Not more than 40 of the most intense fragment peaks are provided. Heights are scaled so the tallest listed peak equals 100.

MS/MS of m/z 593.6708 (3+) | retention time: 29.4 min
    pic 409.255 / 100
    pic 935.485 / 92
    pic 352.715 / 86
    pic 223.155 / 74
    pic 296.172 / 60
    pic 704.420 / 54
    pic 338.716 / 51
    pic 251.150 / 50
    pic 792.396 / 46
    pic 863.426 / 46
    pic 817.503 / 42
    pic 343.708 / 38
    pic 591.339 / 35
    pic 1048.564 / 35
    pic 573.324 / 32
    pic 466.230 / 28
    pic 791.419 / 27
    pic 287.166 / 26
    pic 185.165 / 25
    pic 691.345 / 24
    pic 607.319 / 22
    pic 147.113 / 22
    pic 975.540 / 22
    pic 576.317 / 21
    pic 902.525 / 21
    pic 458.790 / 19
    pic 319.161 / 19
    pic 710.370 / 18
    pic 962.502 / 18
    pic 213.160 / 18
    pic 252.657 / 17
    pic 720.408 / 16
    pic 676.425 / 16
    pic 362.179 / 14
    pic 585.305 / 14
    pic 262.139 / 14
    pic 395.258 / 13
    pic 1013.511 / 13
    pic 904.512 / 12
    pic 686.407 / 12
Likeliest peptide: RPIHSILVATN[+0.9840]GMAAVK
Est. probability: 98%
Molecular formula: C78H135N23O22S; Theoretical neutral mass: 1777.9873 Da; Matched intensity: 67%; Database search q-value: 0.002; Precursor neutral mass: 1777.991 Da; Order taken from the database: R1-H4, G12-V16
Annotated peaks: 147.11 y1, 185.17 int. LV-28, 213.16 int. LV, 223.16 int. IH-28, 251.15 int. IH, 252.66 b4^2+, 287.17 b5-18^2+, 296.17 b5^2+, 343.71 b6-18^2+, 352.72 b6^2+, 409.26 b7^2+, 458.79 b8^2+, 573.32 b5-18, 576.32 y6, 591.34 b5, 676.43 a6, 686.41 b6-18, 691.35 y7, 704.42 b6, 792.40 y8, 817.50 b7, 863.43 y9, 962.50 y10

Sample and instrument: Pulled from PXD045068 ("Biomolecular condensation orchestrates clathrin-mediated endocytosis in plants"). Taxonomy: Arabidopsis thaliana. The sample: strain: PSB-D; material: cell suspension culture. Enzymatic digestion was performed using trypsin. Tandem mass spectra were obtained on Q Exactive.